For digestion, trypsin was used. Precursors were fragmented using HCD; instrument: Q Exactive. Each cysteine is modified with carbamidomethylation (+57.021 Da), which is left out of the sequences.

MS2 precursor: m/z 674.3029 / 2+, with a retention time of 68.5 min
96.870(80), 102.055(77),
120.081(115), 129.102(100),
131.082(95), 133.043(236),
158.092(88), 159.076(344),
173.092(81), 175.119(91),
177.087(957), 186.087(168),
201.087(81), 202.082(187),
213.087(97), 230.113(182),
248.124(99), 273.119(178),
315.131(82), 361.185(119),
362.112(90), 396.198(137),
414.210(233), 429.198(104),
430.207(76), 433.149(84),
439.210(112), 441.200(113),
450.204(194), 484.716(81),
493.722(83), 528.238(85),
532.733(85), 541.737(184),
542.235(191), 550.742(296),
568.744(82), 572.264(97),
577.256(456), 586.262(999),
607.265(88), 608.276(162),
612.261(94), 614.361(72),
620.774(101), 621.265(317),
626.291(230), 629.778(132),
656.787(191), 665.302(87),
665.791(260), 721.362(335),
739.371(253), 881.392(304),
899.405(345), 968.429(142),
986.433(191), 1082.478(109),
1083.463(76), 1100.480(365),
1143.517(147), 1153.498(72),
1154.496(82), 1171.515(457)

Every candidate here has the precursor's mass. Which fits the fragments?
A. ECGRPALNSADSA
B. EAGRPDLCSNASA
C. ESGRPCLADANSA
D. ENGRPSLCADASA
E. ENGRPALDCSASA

B

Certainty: 99%
Fragment assignments:
ion	m/z
a1	102.06
imm(C(cam))	133.04
internal NA-CO	158.09
y2-H2O	159.08
a2	173.09
y2	177.09
internal NA	186.09
b2	201.09
internal SN	202.08
internal PD	213.09
a3	230.11
y3	248.12
internal SNA	273.12
b7-H2O++	361.19
internal CSN	362.11
b4-H2O	396.20
b4	414.21
internal CSNA	433.15
b8-H2O++	441.20
b8++	450.20
b9-H2O++	484.72
b9++	493.72
b10-H2O++	541.74
b10-NH3++	542.24
b10++	550.74
b11-H2O++	577.26
b11++	586.26
b6-H2O	608.28
b12-H2O++	620.77
b12-NH3++	621.27
b6	626.29
b12++	629.78
precursor-H2O++	665.30
precursor-NH3++	665.79
b7-H2O	721.36
b7	739.37
b8-H2O	881.39
b8	899.41
b9-H2O	968.43
b9	986.43
b10-H2O	1082.48
b10	1100.48
a11	1143.52
b11-H2O	1153.50
b11-NH3	1154.50
b11	1171.52